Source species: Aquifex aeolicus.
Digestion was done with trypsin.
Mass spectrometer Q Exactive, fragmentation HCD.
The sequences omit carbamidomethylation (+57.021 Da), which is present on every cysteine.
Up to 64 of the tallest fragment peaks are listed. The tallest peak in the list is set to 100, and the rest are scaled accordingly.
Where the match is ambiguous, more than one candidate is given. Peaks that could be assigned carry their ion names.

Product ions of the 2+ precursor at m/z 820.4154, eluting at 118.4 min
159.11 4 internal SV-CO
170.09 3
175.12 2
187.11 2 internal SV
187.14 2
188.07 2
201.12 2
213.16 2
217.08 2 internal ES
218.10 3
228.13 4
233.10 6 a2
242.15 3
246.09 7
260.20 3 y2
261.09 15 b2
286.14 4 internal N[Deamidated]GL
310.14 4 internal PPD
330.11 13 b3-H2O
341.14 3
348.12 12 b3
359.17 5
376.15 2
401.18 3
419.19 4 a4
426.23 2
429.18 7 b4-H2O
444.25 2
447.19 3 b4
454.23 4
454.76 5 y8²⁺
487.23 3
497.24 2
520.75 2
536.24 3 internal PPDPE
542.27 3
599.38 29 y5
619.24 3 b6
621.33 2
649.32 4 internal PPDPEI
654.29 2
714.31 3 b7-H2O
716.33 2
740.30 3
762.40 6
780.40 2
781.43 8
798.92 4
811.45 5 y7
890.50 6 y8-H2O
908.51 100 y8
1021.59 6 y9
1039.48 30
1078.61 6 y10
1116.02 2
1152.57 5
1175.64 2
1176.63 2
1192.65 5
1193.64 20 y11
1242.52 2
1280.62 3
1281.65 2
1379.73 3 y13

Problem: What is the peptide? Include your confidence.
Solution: MESVN[Deamidated]GLPPDPEILK - 99%

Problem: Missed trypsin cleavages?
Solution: It has none.

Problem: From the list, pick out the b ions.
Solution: b2, b3, b4 and b6.

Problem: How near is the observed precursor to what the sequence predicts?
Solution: We calculate m/z 820.4160, so the error is -0.7 ppm.